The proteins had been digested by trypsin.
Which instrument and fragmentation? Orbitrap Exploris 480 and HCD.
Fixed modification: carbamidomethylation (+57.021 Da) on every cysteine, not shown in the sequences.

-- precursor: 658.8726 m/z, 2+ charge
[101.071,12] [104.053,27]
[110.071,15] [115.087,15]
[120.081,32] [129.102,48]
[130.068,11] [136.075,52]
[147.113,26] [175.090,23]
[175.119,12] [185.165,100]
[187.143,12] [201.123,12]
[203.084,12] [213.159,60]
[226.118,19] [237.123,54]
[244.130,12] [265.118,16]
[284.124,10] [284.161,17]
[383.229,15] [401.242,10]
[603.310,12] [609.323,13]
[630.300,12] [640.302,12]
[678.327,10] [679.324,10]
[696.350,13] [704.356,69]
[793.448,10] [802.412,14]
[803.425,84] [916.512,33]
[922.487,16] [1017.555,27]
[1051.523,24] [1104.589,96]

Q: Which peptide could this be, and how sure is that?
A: VLSTLVTNDNLK - 99%

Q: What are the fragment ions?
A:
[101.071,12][?] [104.053,27][?]
[110.071,15][?] [115.087,15][?]
[120.081,32][?] [129.102,48][y1-18]
[130.068,11][?] [136.075,52][?]
[147.113,26][y1] [175.090,23][?]
[175.119,12][?] [185.165,100][a2]
[187.143,12][?] [201.123,12][internal LS]
[203.084,12][?] [213.159,60][b2]
[226.118,19][?] [237.123,54][?]
[244.130,12][?] [265.118,16][?]
[284.124,10][?] [284.161,17][?]
[383.229,15][b4-18] [401.242,10][b4]
[603.310,12][y5] [609.323,13][?]
[630.300,12][?] [640.302,12][?]
[678.327,10][?] [679.324,10][?]
[696.350,13][?] [704.356,69][y6]
[793.448,10][?] [802.412,14][?]
[803.425,84][y7] [916.512,33][y8]
[922.487,16][?] [1017.555,27][y9]
[1051.523,24][?] [1104.589,96][y10]

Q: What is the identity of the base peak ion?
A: Ion: a2. m/z: 185.165. Corresponds to the first 2 residues (VL), charge 1+, minus CO.

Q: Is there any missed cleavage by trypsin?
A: The peptide contains none.

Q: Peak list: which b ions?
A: b2 and b4.